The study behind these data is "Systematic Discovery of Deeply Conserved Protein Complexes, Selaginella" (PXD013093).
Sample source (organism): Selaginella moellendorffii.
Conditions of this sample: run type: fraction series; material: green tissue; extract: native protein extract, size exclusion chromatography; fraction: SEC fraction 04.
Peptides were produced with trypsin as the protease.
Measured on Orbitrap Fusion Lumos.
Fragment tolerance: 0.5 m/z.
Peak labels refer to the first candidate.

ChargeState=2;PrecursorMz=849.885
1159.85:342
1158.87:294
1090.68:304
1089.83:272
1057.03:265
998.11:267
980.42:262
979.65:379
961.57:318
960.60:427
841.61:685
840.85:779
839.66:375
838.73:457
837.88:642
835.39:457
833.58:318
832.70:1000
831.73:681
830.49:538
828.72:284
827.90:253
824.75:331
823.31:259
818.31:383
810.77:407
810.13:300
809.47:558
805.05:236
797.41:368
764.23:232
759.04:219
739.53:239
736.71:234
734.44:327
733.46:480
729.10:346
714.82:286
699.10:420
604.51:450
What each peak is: 604.51: y5, 733.46: y6, 739.53: b6, 840.85: prec-H2O^2, 960.60: y8, 961.57: y8+i, 1089.83: y9
Shortlist:
  AYIDFEINEGENER | 90%
Modified residues: none
Backbone bonds with an ion: 4 of 13
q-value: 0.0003
Protein: Crooked neck-like protein 1 (SELMODRAFT_234260, D8RS61)
Location: 528-541
Measured neutral mass: 1697.755 Da